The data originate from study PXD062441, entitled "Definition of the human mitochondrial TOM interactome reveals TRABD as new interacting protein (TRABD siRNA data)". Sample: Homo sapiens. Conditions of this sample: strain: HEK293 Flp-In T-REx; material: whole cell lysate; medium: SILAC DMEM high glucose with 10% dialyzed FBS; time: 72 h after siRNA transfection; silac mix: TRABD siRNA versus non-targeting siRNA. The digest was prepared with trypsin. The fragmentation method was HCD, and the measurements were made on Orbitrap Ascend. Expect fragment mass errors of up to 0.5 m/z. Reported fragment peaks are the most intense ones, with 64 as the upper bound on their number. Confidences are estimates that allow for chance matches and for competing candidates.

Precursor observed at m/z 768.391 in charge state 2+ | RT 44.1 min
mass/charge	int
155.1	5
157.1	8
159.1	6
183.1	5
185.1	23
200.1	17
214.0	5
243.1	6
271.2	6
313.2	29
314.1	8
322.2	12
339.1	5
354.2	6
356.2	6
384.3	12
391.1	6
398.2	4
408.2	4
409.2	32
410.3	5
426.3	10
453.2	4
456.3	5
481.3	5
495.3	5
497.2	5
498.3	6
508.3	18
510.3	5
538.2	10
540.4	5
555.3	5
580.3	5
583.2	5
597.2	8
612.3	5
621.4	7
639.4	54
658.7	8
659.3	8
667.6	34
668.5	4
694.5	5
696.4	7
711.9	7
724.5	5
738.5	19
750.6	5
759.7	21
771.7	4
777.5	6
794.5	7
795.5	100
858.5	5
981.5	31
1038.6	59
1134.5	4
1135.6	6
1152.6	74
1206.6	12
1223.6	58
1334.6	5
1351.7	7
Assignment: LAQANGWGVMVSHR[Label:13C(6)15N(4)] [0.99]
Mods: a heavy SILAC label on R14; Formula: C60[13C]6H104N18[15N]4O18S; Monoisotopic mass: 1534.7702 Da; Intensity explained: 78%; Bond coverage: 11 of 13; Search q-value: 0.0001; From protein: Alpha-enolase (ENO1, P06733); Location: 359-372; Order not shown by the fragments: A2-Q3, H13-R14
Assignments:
* 157.1 = a2
* 159.1 = imm(W)
* 185.1 = y1 or b2
* 313.2 = b3
* 322.2 = y2
* 356.2 = a4
* 384.3 = b4
* 398.2 = y7^2
* 409.2 = y3
* 410.3 = y3 13C
* 481.3 = b5-17
* 498.3 = b5
* 508.3 = y4
* 538.2 = b6-17
* 555.3 = b6
* 612.3 = y11^2
* 621.4 = y5-18
* 639.4 = y5
* 667.6 = y12-18^2 or b13-18^2
* 711.9 = y13^2
* 724.5 = b7-17
* 738.5 = y6
* 759.7 = precursor-18^2
* 777.5 = y7-18
* 795.5 = y7
* 981.5 = y8
* 1038.6 = y9
* 1134.5 = y10-18
* 1135.6 = y10-17
* 1152.6 = y10
* 1206.6 = y11-17
* 1223.6 = y11